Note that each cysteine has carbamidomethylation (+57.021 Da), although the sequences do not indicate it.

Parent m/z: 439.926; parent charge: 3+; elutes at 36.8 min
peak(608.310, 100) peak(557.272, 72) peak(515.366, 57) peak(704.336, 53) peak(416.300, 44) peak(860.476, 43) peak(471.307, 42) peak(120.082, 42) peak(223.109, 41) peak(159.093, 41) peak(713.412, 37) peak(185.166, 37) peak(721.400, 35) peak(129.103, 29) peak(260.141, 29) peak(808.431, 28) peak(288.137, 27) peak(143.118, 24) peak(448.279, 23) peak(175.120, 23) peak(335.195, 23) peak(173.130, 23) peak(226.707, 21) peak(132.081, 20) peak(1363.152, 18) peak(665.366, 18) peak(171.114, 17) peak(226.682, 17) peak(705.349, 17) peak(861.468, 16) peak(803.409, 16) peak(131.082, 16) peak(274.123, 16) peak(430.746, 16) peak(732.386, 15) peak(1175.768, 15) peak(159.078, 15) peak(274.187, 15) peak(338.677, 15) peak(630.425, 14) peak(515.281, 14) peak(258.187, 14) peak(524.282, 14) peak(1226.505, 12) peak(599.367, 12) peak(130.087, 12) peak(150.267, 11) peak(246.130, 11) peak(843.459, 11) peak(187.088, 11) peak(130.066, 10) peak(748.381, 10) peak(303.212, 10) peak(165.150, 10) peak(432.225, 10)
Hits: {"IRDGDFVVLKR": "99%"}
Modifications: none; Chemical formula: C59H100N18O16; Source protein: tRNA (adenine(58)-N(1))-methyltransferase non-catalytic subunit TRM6 (TRMT6, Q9UJA5); Protein positions: 20-30; Protein's organism: Homo sapiens; Neutral mass: 1316.756 Da; Order not shown by the fragments: I1-D5
Peak labels: {"y1": 175.12, "y2": 303.21, "y3": 416.30, "y4": 515.37, "y4++": 258.19, "b5": 557.27, "b6": 704.34, "b7": 803.41, "imm F": 120.08}

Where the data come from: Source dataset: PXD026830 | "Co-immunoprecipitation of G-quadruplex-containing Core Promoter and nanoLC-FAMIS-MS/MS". Organism of origin: Homo sapiens. Recorded for this sample: strain: HEK293T; material: nuclear extract; extract: pull-down with biotinylated G4-containing core promoter DNA; treatment: vehicle (DMSO). Proteins were digested with trypsin. Fragment spectra were generated by HCD and measured on Orbitrap Exploris 480.